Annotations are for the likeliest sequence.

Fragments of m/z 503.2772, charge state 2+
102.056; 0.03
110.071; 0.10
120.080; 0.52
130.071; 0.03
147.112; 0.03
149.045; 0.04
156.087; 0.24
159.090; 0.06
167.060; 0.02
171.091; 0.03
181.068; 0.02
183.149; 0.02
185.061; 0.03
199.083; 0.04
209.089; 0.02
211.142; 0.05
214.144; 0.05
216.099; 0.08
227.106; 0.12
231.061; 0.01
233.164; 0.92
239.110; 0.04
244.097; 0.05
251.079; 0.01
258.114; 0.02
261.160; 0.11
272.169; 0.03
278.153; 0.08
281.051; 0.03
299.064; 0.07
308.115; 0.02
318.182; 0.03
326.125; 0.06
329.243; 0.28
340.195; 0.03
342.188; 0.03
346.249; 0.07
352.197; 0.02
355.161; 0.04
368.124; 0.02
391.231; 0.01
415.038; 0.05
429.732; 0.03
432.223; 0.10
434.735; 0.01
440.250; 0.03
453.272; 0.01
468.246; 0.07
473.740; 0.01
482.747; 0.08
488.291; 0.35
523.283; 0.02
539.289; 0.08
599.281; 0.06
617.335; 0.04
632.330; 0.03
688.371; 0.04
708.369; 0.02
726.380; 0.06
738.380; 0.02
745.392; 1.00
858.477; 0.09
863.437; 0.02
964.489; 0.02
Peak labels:
y1	147.112
y2	278.153
y4	488.291
y5	617.335
y6	688.371
y7	745.392
y8	858.477
b2	261.160
b3	318.182
a2	233.164
GAEP internal	355.161
E immonium	102.056
F immonium	120.080
Rank 1: FIGAEPLMK
How sure: firm, 99%
Molecular formula: C47H76N10O12S
Precursor error: +3.3 ppm
Explained intensity: 57%
Cleavages seen: 7 of 8
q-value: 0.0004
Protein: Peptidase A1 domain-containing protein (HPBE_LOCUS18140, A0A183G8F2)
Residues: 79-87
Organism: Heligmosomoides polygyrus
Stretches of unproven order: P6-L7

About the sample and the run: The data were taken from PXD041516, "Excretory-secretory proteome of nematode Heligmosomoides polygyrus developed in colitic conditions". This sample is of Heligmosomoides polygyrus bakeri origin. Proteolytic enzyme: trypsin. Mass spectrometer: LTQ Orbitrap Elite.